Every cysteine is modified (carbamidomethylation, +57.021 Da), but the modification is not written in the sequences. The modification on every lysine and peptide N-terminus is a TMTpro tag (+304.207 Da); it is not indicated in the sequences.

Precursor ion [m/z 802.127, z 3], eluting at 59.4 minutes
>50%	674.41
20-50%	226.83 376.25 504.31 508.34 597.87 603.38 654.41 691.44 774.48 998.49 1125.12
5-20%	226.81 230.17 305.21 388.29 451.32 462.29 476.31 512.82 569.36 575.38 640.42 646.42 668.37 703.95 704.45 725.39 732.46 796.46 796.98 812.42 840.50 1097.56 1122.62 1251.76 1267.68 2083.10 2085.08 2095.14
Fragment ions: 451.32: y1 | 508.34: y2 | 668.37: y3 | 725.39: y4 | 812.42: y5 | 998.49: y7 | 1097.56: y8 | 462.29: b3++ | 512.82: b4++ | 569.36: b5++ | 597.87: b6++ | 654.41: b7++ | 703.95: b8++ | 732.46: b9++ | 796.98: b10++ | 840.50: b11++ | 796.46: parent-NH3+++ | 305.21: whole tag | 704.45: b8++ 13C
Suggested sequence: KGETLGLVGESGCGK
P(correct): 99%
Molecular formula: C85[13C]21H181N21[15N]6O32S | Calculated mass: 2403.3613 Da | Bond coverage: 12 of 14 | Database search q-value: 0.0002 | Protein's organism: Bdellovibrio bacteriovorus

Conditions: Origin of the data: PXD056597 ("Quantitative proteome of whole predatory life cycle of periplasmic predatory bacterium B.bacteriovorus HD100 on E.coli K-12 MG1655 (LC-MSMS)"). Sample source (organism): Bdellovibrio bacteriovorus HD100. Sample conditions: strain: HD100 and K-12 MG1655; material: cell pellet; genotype: wild type; medium: Ca/HEPES buffer. The proteins had been digested by trypsin. The data come from Orbitrap Fusion Lumos.